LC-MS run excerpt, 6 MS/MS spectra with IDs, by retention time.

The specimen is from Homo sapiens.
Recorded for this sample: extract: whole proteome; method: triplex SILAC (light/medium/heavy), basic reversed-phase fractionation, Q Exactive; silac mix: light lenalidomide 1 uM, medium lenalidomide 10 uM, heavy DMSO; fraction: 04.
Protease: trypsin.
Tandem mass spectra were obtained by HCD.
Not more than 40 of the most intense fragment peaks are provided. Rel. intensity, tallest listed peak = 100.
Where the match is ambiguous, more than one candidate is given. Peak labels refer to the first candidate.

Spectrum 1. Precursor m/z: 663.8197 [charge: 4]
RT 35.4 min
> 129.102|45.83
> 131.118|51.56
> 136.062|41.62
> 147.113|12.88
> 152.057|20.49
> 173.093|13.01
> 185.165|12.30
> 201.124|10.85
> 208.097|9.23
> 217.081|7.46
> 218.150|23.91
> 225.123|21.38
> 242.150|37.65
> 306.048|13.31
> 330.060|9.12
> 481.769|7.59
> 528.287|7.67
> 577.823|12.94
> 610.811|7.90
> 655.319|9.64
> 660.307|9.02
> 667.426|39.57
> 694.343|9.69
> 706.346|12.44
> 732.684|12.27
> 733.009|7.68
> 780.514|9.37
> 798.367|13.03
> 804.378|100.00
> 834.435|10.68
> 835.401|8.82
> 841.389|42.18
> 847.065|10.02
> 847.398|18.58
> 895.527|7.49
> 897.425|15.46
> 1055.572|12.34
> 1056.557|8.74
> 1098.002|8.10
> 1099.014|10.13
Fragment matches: 147.113 y1 +K; 218.150 y2 +A; 706.346 y6; 834.435 y7 +K; 481.769 y8++ +K; 610.811 y10++ +EE; 897.425 y15++; 1098.002 y19++; 804.378 y21+++ +SE; 847.065 y22+++ +Q; 242.150 b2 +LQ; 129.102 y1-H2O; 201.124 y2-NH3; 225.123 b2-NH3; 841.389 b8-H2O; 217.081 internal-SE; 847.398 y22+++ M+1
Plausible peptides:
1) LQSEDSAKTEEVDEEKKMVEEAK	0.90
Explained intensity: 53%; Backbone bonds with an ion: 10 of 22; Protein: Tyrosine-protein kinase BAZ1B (BAZ1B, Q9UIG0); Order not fixed by the main ion series: S3-E4, D5-K8, T9-D13, M18-E21

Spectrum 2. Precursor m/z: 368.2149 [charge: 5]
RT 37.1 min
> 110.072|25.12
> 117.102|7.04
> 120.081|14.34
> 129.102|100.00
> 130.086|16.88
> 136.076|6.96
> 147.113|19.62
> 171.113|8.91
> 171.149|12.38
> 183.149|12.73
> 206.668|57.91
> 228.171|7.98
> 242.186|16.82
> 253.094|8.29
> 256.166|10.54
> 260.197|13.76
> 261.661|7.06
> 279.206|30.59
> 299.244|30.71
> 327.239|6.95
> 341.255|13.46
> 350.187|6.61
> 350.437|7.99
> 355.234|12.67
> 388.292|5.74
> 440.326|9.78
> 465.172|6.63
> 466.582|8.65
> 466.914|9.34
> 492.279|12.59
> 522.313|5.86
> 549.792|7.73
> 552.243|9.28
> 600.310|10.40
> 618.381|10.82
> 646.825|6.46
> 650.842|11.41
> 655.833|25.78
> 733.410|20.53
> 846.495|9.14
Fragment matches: 147.113 y1 +K; 260.197 y2 +L; 388.292 y3 +K; 618.381 y5 +TE; 733.410 y6 +D; 846.495 y7 +I; 492.279 y8++ +H; 549.792 y9++ +D; 650.842 y11++ +TT; 466.582 y12+++ +P; 242.186 b2 +LK; 341.255 b3 +V; 440.326 b4 +V; 129.102 y1-H2O; 130.086 y1-NH3; 327.239 internal-KVV; 552.243 internal-PTTDH; 110.072 imm(H); 466.914 y12+++ M+1
Plausible peptides:
1) LKVVPTTDHIDTEKLK	0.99
Explained intensity: 52%; Backbone bonds with an ion: 12 of 15; Protein: TIP41-like protein (TIPRL, O75663); Order not fixed by the main ion series: L1-K2, T12-E13

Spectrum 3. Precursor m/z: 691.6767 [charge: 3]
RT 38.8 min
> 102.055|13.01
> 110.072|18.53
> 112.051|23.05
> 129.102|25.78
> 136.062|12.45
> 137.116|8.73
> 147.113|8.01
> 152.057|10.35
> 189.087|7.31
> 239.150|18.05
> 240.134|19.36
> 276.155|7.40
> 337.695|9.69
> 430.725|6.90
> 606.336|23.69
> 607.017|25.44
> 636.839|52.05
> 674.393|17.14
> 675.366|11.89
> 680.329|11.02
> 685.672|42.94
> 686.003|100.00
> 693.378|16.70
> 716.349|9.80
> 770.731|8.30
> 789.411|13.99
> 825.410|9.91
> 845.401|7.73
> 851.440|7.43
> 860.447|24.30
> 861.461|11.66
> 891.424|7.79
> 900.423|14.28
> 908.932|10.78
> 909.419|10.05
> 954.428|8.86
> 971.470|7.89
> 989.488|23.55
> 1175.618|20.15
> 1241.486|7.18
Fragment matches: 147.113 y1 +K; 276.155 y2 +E; 337.695 y5++ +IRE; 789.411 y6 +D; 860.447 y7 +A; 430.725 y7++; 989.488 y8 +E; 716.349 y12++; 908.932 y15++ +QQE; 129.102 y1-H2O; 971.470 y8-H2O; 900.423 y15-NH3++; 239.150 b2-H2O; 240.134 b2-NH3; 685.672 p-H2O+++; 686.003 p-NH3+++; 102.055 imm(E)
Plausible peptides:
1) QKQQEAEELEADIREEK	0.99
Explained intensity: 51%; Backbone bonds with an ion: 8 of 16; Protein: Tripartite motif-containing protein 5 (TRIM5, Q9C035); Order not fixed by the main ion series: Q1-K2, Q3-E5, A6-L9, I13-E15

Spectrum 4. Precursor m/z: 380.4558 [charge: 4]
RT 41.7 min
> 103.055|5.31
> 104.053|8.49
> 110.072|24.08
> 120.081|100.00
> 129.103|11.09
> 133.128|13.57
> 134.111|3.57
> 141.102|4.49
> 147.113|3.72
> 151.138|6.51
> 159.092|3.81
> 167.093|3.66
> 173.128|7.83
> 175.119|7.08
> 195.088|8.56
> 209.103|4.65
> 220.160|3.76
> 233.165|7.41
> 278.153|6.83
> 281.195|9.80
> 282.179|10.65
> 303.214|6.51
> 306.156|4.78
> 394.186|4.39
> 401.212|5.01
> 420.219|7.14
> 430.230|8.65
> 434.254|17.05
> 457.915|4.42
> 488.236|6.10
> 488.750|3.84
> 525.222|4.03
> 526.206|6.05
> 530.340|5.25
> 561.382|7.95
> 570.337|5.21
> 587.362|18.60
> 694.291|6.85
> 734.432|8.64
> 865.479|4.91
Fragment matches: 175.119 y1 +R; 303.214 y2 +K; 530.340 y4 +NI; 587.362 y5 +G; 734.432 y6 +F; 865.479 y7 +M; 401.212 y10+++ +HAQ; 420.219 y11+++ +G; 457.915 y12+++ +L; 570.337 y5-NH3; 488.750 y8-NH3++; 233.165 a2; 167.093 internal-GH-CO; 195.088 internal-GH; 209.103 internal-HA; 394.186 internal-GHAQ; 104.053 imm(M); 110.072 imm(H); 120.081 imm(F)
Plausible peptides:
1) FLGHAQMFGNIKR	0.99
Explained intensity: 61%; Backbone bonds with an ion: 9 of 12; Protein: Phosphatidylinositol 4-phosphate 3-kinase C2 domain-containing subunit beta (PIK3C2B, O00750); Order not fixed by the main ion series: H4-Q6, N10-I11

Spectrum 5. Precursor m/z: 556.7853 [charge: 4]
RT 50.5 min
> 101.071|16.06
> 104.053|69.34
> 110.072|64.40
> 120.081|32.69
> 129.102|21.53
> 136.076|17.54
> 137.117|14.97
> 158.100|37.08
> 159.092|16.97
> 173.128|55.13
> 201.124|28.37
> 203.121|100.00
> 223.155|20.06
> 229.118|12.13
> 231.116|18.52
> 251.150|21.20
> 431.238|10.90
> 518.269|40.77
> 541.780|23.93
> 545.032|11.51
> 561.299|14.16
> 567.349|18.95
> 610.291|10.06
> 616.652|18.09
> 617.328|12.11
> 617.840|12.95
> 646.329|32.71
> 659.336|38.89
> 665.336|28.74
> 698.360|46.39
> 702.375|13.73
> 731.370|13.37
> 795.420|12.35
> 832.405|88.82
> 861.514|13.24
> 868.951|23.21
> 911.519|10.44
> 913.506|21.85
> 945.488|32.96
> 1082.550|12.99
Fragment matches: 431.238 y3 +QQR; 518.269 y4 +S; 646.329 y5 +Q; 832.405 y6 +W; 945.488 y7 +I; 1082.550 y8 +H; 541.780 y8++; 731.370 y11++ +ELH; 795.420 y12++ +K; 868.951 y13++ +F; 665.336 y15+++ +EQ; 698.360 y16+++ +V; 231.116 b2 +MV; 203.121 a2; 201.124 internal-VE-CO; 223.155 internal-LH-CO; 229.118 internal-VE; 251.150 internal-LH; 101.071 imm(Q); 104.053 imm(M); 110.072 imm(H); 120.081 imm(F); 159.092 imm(W)
Plausible peptides:
1) MVEQFKELHHIWQSQQR	0.99
Explained intensity: 69%; Backbone bonds with an ion: 11 of 16; Protein: Interferon regulatory factor 5 (IRF5, Q13568); Order not fixed by the main ion series: E3-Q4, E7-H9, Q15-R17

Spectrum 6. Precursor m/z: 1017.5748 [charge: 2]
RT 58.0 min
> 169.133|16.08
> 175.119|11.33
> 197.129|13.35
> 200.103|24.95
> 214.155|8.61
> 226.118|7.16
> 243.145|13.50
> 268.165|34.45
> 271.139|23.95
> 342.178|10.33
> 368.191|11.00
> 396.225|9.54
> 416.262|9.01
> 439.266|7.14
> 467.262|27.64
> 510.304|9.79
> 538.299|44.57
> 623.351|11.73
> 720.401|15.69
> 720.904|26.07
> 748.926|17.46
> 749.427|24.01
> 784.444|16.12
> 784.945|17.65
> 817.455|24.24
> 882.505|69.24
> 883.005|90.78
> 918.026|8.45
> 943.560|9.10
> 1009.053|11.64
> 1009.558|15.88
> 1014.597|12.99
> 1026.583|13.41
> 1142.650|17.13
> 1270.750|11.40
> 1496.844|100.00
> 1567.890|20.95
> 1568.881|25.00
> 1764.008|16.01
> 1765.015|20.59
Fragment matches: 175.119 y1 +R; 416.262 y3 +LQ; 943.560 y8; 1014.597 y9 +A; 1142.650 y10 +Q; 1270.750 y11 +K; 1496.844 y13 +PE; 748.926 y13++; 1567.890 y14 +A; 784.444 y14++; 1764.008 y16 +PV; 882.505 y16++; 918.026 y17++ +A; 200.103 b3 +AGA; 271.139 b4 +A; 368.191 b5 +P; 467.262 b6 +V; 538.299 b7 +A; 243.145 a4; 439.266 a6; 510.304 a7; 1009.053 p-NH3++; 169.133 internal-PV-CO; 197.129 internal-PV; 268.165 internal-APV; 749.427 y13++ M+1; 784.945 y14++ M+1; 883.005 y16++ M+1; 1009.558 p-NH3++ M+1; 1568.881 y14 M+1; 1765.015 y16 M+1
Plausible peptides:
1) AGAAPVAPEKQATELALLQR	0.99
Explained intensity: 86%; Backbone bonds with an ion: 11 of 19; Protein: Rho guanine nucleotide exchange factor 2 (ARHGEF2, Q92974); Order not fixed by the main ion series: A1-A3, P8-E9, T13-L17, L18-Q19